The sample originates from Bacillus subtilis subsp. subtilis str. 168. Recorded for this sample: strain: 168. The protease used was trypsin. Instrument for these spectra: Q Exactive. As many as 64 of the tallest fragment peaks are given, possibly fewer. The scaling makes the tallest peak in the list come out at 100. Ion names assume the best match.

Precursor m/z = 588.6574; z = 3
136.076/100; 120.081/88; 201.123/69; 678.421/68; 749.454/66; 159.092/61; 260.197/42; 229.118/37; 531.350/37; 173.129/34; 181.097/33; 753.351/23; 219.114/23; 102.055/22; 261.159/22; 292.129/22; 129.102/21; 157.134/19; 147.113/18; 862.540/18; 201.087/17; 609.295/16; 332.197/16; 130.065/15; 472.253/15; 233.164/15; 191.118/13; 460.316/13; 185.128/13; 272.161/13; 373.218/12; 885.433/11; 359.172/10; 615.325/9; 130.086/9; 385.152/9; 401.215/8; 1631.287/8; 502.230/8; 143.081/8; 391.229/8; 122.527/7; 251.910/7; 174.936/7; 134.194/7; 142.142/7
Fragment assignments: 147.113 (y1 +K); 260.197 (y2 +L); 460.316 (y4 +SI); 531.350 (y5 +A); 678.421 (y6 +F); 749.454 (y7 +A); 862.540 (y8 +L); 229.118 (b2 +VE); 502.230 (b4 +WS); 129.102 (y1-H2O); 130.086 (y1-NH3); 201.123 (a2); 157.134 (int LA-CO); 185.128 (int LA); 191.118 (int AF-CO); 201.087 (int AE); 219.114 (int AF); 272.161 (int SLA); 332.197 (int LAF); 102.055 (Imm-E); 120.081 (Imm-F); 159.092 (Imm-W)
Proposed peptides: {"VEWSLAESLAFASILK": "firm, 99%"}
PTMs: none
Calculated monoisotopic mass: 1762.9505 Da
Error: -0.1 ppm
Bonds covered: 9 of 15
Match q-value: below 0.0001
Source protein: 2-oxoglutarate dehydrogenase E1 component (odhA, P23129)
Protein positions: 595-610
Observed mass: 1762.950 Da
Order not shown by the fragments: V1-E2, W3-S4, L5-S8, S13-I14